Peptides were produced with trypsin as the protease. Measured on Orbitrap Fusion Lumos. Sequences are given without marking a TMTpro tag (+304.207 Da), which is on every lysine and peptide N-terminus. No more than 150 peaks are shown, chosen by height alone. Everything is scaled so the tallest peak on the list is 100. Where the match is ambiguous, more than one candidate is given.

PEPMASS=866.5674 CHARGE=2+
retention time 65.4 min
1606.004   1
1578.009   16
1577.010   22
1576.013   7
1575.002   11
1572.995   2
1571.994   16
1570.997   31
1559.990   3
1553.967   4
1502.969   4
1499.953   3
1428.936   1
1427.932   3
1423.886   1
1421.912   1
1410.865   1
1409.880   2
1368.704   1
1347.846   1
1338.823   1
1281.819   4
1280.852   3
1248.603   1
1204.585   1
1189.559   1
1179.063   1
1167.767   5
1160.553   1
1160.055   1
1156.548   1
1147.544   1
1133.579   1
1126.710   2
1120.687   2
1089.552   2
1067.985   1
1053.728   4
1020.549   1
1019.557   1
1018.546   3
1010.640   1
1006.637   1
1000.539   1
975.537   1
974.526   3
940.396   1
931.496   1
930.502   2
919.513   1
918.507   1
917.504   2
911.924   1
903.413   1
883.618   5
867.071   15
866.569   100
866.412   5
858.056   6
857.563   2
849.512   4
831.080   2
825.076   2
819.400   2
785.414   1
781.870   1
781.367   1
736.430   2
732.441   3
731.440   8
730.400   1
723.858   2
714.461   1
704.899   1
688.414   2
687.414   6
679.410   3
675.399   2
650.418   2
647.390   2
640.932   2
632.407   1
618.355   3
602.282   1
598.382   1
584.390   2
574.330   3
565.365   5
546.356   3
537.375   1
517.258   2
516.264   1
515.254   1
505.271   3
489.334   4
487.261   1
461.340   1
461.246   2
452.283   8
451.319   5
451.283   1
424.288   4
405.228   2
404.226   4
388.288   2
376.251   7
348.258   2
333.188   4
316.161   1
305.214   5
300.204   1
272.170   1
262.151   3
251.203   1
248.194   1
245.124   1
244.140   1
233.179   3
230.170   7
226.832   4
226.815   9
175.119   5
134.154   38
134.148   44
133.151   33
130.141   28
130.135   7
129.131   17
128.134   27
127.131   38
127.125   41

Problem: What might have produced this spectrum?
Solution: FINGLKK (0.98)

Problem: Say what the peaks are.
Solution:
451.319: y1+
883.618: y2+
1053.728: y4+
1167.767: y5+
584.390: y5++
1280.852: y6+
640.932: y6++
452.283: b1+
565.365: b2+
679.410: b3+
736.430: b4+
849.512: b5+
1281.819: b6+
632.407: b6-H2O++
424.288: a1+
537.375: a2+
857.563: prec-H2O++
858.056: prec-NH3++
866.569: prec++
305.214: whole tag
127.125: tag reporter
127.131: tag reporter
128.134: tag reporter
129.131: tag reporter
130.135: tag reporter
130.141: tag reporter
133.151: tag reporter
134.148: tag reporter
134.154: tag reporter
867.071: prec++ isotope

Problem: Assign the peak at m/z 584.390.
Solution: The m/z 584.390 peak is y5++, meaning the last 5 residues (NGLKK), charge 2+.

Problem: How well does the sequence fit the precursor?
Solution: Since the calculated m/z is 866.5687, the error works out to -1.5 ppm.

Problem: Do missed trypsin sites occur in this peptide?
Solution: The enzyme failed to cut after K6, giving a count of 1.